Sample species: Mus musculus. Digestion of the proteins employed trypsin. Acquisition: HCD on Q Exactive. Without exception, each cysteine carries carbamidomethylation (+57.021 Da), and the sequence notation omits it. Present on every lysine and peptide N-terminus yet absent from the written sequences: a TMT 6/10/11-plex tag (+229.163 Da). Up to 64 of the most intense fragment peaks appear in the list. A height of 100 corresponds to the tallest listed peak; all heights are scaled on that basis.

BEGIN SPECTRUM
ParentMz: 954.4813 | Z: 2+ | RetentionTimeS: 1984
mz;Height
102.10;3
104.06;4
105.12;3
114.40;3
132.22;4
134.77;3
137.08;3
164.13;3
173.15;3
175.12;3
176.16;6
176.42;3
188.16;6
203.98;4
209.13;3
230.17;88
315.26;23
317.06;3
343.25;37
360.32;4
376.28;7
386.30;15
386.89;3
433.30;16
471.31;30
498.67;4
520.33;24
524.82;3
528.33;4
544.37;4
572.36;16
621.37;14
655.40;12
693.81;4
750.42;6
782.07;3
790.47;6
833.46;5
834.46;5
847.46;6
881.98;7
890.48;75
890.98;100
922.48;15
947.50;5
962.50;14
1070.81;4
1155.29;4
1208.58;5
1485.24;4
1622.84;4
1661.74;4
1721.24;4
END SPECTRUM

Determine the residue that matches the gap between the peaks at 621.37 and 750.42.
It works out to 129.05, which fits glutamate (E) (residue mass 129.04).

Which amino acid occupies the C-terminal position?
Residue: lysine (K).

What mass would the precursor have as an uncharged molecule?
1906.948 Da, which is the difference m/z − 1.00728 multiplied by 2.

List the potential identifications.
LQTM[+15.9949]YEM[+15.9949]ETSGK, 0.99

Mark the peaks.
230.17	tag ion
343.25	b1
471.31	b2
520.33	y3
315.26	a1
433.30	y2
572.36	b3
922.48	precursor-CH4SO(2+)
962.50	y7-CH4SO
621.37	y4
655.40	b4-CH4SO
376.28	y1
750.42	y5
834.46	y6-CH4SO iso1
833.46	y6-CH4SO
947.50	b6-CH4SO
544.37	a3

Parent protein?
Mitochondrial ornithine transporter 1 (Slc25a15, Q9WVD5), residues 134 to 145.

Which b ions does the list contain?
b1, b2 and b3.

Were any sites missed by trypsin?
Count: 0.

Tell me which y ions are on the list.
y1, y2, y3, y4 and y5.